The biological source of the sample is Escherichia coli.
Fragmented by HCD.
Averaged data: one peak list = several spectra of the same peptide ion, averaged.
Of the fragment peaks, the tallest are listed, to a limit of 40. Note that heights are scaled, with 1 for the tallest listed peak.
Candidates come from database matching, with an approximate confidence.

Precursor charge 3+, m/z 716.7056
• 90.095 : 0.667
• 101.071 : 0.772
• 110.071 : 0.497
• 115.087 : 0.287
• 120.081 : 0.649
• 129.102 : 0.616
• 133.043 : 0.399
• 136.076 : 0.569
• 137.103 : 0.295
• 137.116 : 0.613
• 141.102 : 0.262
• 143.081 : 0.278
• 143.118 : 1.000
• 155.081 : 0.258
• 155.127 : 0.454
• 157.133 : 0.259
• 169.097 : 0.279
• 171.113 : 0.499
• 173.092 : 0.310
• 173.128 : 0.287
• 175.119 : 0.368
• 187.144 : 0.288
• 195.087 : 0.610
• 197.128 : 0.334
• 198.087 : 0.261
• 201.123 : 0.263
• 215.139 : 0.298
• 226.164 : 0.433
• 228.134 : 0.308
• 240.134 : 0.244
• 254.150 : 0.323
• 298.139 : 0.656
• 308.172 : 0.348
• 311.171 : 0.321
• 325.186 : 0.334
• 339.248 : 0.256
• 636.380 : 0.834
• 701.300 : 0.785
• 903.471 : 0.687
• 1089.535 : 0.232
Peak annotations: 155.127 -> y1, 226.164 -> y2, 339.248 -> y3, 636.380 -> y6, 143.081 -> b2, 137.116 -> y1-H2O, 115.087 -> a2, 101.071 -> imm(Q)
Best match: AALQSLQAGLNQSDDPAEIAK(+8)
ID confidence: 90%
Explained intensity: 23%
Backbone bonds with an ion: 5 of 20
Protein match: Leu/Ile/Val-binding protein (livJ, P0AD96)
Species: Escherichia coli